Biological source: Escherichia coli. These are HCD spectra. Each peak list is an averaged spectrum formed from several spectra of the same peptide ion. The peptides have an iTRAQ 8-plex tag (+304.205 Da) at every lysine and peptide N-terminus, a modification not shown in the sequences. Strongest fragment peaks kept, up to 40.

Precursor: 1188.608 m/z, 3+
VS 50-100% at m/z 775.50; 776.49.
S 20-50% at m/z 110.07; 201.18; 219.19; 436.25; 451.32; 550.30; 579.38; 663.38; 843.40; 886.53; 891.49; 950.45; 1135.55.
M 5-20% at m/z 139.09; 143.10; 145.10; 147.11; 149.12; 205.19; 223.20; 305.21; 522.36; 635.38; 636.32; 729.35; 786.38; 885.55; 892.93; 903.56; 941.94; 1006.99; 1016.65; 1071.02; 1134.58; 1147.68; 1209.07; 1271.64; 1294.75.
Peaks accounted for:
451.32: y1
522.36: y2
579.38: y3
775.50: y5
903.56: y6
1016.65: y7
1147.68: y8
1294.75: y9
436.25: b1
550.30: b2
663.38: b3
891.49: b5
1134.58: b8
1271.64: b9
636.32: b9 2+
729.35: b11 2+
786.38: b12 2+
843.40: b13 2+
892.93: b14 2+
950.45: b15 2+
1006.99: b16 2+
1071.02: b17 2+
1209.07: b19 2+
886.53: y6-NH3
941.94: b15-NH3 2+
635.38: a3
110.07: H immonium
305.21: whole tag
Likeliest peptide: MNIIN(deam)GGEHADNNVDIQEFMIQPVGAK
Confidence: confident
Modified residues: deamidation on N5; Formula: C140[13C]14H247N41[15N]2O49S2; Calculated monoisotopic mass: 3562.8010 Da; Protein: Enolase (eno, P0A6P9); Species: Escherichia coli; Stretches of unproven order: I4-N5, G6-E8, A10-D11, P23-V24